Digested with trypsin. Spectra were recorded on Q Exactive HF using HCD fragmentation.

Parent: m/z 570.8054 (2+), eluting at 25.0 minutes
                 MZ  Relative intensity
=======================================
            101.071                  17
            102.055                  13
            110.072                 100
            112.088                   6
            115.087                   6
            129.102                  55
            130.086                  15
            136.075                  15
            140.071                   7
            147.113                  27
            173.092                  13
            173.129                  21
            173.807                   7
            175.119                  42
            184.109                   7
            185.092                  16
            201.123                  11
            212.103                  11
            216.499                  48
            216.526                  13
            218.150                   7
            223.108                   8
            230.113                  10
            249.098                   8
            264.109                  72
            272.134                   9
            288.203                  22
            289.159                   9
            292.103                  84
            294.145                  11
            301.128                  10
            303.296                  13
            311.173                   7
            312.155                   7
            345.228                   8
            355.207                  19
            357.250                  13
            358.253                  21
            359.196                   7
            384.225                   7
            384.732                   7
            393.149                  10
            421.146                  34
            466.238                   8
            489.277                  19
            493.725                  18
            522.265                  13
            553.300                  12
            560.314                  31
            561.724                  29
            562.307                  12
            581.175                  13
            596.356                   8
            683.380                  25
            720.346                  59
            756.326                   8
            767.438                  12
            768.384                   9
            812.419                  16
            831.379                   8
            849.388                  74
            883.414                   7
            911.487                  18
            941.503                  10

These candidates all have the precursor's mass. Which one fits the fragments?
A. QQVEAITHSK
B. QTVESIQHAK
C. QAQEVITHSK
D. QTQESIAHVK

QTVESIQHAK, candidate B.

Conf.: very strong
Peak annotations:
101.071	a1+
102.055	immonium E
110.072	immonium H
129.102	y1-H2O+
130.086	y1-NH3+
147.113	y1+
201.123	y2-NH3+
212.103	b2-H2O+
218.150	y2+
230.113	b2+
311.173	b3-H2O+
312.155	b3-NH3+
355.207	y3+
466.238	y4-NH3+
596.356	y5+
683.380	y6+
768.384	b7-H2O+
812.419	y7+
911.487	y8+